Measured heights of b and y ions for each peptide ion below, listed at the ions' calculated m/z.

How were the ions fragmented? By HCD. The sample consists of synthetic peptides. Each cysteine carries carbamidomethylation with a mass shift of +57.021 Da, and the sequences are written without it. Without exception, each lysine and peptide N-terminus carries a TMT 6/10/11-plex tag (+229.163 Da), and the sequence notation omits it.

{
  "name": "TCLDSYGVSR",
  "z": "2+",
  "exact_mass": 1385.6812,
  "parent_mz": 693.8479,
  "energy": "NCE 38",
  "mass": [175.119, 262.151, 331.218, 361.219, 418.241, 491.249, 581.304, 604.333, 668.336, 719.360, 783.363, 806.392, 896.447, 969.455, 1026.476, 1056.478, 1125.545, 1212.577],
  "ab": [410, 90, 190, 20, 80, 180, 70, 90, 999, 669, 100, 260, 60, 90, 300, 110, 50, 60],
  "ann": ["y(1)", "y(2)", "b(1)", "y(3)", "y(4)", "b(2)", "y(5)", "b(3)", "y(6)", "b(4)", "y(7)", "b(5)", "y(8)", "b(6)", "b(7)", "y(9)", "b(8)", "b(9)"]
}

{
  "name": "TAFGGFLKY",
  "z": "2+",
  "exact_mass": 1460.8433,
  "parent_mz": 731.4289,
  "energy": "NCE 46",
  "mass": [331.218, 402.255, 539.339, 549.323, 606.345, 652.423, 663.366, 799.492, 810.435, 856.513, 913.534, 923.519, 1060.603, 1131.640],
  "ab": [999, 859, 480, 420, 430, 210, 839, 80, 519, 80, 150, 170, 70, 50],
  "ann": ["b(1)", "b(2)", "y(2)", "b(3)", "b(4)", "y(3)", "b(5)", "y(4)", "b(6)", "y(5)", "y(6)", "b(7)", "y(7)", "y(8)"]
}

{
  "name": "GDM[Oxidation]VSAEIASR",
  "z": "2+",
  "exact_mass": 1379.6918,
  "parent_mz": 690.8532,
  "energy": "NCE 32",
  "mass": [175.119, 402.219, 446.272, 646.352, 648.322, 733.384, 832.452, 935.434, 979.488, 1048.518, 1119.555, 1206.587],
  "ab": [500, 999, 749, 125, 125, 250, 250, 624, 250, 250, 125, 125],
  "ann": ["y(1)", "b(2)", "y(4)", "y(6)", "b(4)", "y(7)", "y(8)", "b(7)", "y(9)", "b(8)", "b(9)", "b(10)"]
}

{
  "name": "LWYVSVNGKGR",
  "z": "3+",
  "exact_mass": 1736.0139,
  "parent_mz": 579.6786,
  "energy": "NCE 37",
  "mass": [175.119, 232.140, 323.714, 343.254, 380.735, 430.269, 473.785, 523.319, 529.334, 604.851, 646.420, 692.397, 697.891, 753.448, 760.463, 781.958, 791.465, 878.497, 946.563, 1045.632, 1208.695],
  "ab": [180, 20, 60, 310, 50, 50, 50, 100, 300, 210, 30, 350, 549, 40, 120, 170, 999, 140, 180, 110, 90],
  "ann": ["y(1)", "y(2)", "y(4) 2+", "b(1)", "y(5) 2+", "y(6) 2+", "y(7) 2+", "y(8) 2+", "b(2)", "y(9) 2+", "y(4)", "b(3)", "y(10) 2+", "b(9) 2+", "y(5)", "b(10) 2+", "b(4)", "b(5)", "y(7)", "y(8)", "y(9)"]
}

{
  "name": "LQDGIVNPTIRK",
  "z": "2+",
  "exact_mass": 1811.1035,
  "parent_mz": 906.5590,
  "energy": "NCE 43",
  "mass": [343.254, 376.276, 471.313, 532.377, 586.340, 643.361, 645.461, 756.445, 843.561, 855.514, 957.604, 969.557, 1056.673, 1226.778],
  "ab": [789, 789, 330, 80, 999, 809, 70, 350, 200, 150, 70, 140, 60, 260],
  "ann": ["b(1)", "y(1)", "b(2)", "y(2)", "b(3)", "b(4)", "y(3)", "b(5)", "y(5)", "b(6)", "y(6)", "b(7)", "y(7)", "y(9)"]
}

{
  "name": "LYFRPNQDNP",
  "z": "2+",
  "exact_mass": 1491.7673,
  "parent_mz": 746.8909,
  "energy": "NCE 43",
  "mass": [116.071, 230.114, 343.254, 506.318, 510.795, 574.824, 587.242, 632.338, 653.386, 684.295, 689.359, 809.487, 840.396, 906.540, 987.464, 1020.583, 1150.528, 1263.668],
  "ab": [402, 51, 906, 886, 93, 72, 72, 999, 474, 144, 124, 62, 51, 21, 62, 21, 185, 144],
  "ann": ["y(1)", "y(2)", "b(1)", "b(2)", "b(6) 2+", "b(7) 2+", "y(5)", "b(8) 2+", "b(3)", "y(6)", "b(9) 2+", "b(4)", "y(7)", "b(5)", "y(8)", "b(6)", "y(9)", "b(8)"]
}